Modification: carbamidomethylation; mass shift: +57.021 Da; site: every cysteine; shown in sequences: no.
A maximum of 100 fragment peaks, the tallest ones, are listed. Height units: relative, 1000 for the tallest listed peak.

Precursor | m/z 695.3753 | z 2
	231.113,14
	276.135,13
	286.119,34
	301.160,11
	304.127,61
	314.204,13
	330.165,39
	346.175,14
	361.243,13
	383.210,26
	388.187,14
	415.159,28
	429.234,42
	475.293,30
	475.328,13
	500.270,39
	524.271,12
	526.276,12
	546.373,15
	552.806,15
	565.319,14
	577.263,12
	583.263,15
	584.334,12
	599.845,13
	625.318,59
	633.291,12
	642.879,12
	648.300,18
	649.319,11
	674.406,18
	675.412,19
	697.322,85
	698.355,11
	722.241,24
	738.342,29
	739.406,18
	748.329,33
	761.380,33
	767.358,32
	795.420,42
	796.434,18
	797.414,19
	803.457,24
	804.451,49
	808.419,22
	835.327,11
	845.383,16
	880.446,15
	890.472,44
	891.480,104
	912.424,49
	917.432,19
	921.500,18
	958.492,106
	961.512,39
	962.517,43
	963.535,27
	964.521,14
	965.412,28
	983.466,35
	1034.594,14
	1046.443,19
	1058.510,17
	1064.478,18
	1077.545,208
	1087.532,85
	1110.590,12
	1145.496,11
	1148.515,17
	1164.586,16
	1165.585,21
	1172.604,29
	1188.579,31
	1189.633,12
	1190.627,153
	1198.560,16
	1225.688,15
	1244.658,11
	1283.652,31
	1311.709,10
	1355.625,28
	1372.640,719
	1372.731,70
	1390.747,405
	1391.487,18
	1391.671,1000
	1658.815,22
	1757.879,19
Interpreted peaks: 361.243: y2 +K[+86.0368]K, 674.406: y5 +EAI, 803.457: y6 +E, 890.472: y7 +S, 961.512: y8 +A, 1189.633: y10 +LD, 314.204: b3 +SLL, 429.234: b4 +D, 500.270: b5 +A, 845.383: b8 +SEE, 1172.604: y10-NH3, 962.517: y8 isotope
Best hit: SLLDASEEAIK[+86.0368]K - speculative; alternatively SLLDASEEAIKK[+86.0368] - speculative
Precursor neutral mass: 1388.736 Da

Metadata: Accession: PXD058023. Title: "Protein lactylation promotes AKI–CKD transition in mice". The biological source of the sample is Mus musculus. Experimental condition: material: kidney. Proteins were cut into peptides with trypsin. For these measurements the instrument was timsTOF Pro. Multiply charged fragments may be listed at their singly charged m/z, since the data were charge-deconvoluted.